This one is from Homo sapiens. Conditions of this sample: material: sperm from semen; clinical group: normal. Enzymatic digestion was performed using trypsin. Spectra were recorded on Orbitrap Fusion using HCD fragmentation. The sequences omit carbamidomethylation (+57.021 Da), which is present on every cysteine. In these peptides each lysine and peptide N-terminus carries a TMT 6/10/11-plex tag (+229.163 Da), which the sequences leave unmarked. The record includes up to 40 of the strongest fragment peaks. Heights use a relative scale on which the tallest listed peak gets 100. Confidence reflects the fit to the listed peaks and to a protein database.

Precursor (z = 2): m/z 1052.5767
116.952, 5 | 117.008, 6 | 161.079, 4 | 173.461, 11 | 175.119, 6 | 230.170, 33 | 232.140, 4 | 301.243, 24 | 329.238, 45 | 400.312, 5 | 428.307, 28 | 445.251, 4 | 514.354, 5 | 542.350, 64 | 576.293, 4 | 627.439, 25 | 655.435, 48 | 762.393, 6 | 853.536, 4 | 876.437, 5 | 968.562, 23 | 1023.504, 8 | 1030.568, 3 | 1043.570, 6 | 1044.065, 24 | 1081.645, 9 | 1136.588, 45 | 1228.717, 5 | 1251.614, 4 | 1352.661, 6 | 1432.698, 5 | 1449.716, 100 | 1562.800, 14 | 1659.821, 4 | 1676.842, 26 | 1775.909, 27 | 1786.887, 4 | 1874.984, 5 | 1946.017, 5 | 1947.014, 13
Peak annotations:
y1	175.119
cleaved tag	230.170
y2	232.140
a1	301.243
b1	329.238
a2	400.312
b2	428.307
y4	445.251
a3	514.354
b3	542.350
y5	576.293
a4	627.439
b4	655.435
y7	762.393
b6	853.536
y8	876.437
b7	968.562
y9	1023.504
precursor-H2O++	1043.570
precursor-NH3++	1044.065
b8	1081.645
y10	1136.588
b9	1228.717
y11	1251.614
y12	1352.661
y13-NH3	1432.698
y13	1449.716
y14	1562.800
y15-NH3	1659.821
y15	1676.842
y16	1775.909
Match: VVNLPTDLFNSVMNVGR
Confidence: 99%
Molecular formula: C90[13C]4H155N24[15N]O27S
Theoretical neutral mass: 2103.1349 Da
Error: +1.9 ppm
Backbone bonds with an ion: 14 of 16
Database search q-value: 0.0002
Order taken from the database: S11-V12, N14-V15